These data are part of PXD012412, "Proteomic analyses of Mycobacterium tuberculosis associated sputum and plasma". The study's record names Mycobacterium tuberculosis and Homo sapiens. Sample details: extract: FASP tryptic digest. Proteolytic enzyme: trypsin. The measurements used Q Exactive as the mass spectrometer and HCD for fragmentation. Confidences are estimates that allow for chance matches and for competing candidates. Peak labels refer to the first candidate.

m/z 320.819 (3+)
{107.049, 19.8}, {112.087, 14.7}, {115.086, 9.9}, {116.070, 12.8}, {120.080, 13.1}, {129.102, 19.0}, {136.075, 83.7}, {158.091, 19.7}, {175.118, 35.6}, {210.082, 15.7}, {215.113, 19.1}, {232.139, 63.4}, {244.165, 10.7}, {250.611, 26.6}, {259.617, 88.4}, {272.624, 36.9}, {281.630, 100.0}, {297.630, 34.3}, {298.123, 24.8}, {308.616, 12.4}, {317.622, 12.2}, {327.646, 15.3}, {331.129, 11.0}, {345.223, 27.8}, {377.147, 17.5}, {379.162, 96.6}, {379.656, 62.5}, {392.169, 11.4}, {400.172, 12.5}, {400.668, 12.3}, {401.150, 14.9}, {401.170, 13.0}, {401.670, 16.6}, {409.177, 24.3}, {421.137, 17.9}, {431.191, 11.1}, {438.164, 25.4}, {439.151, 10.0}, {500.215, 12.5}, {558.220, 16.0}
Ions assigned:
175.118: y1 +R
232.139: y2 +G
345.223: y3 +L
431.191: y7^2
158.091: y1-NH3
215.113: y2-NH3
112.087: Imm-R-NH3
136.075: Imm-Y
Best candidate: VYTVDLGR, carrying a calcium ion in place of two protons (+37.947 Da) at an undetermined site
Assignment confidence: high
Species: Homo sapiens
Precursor neutral mass: 959.435 Da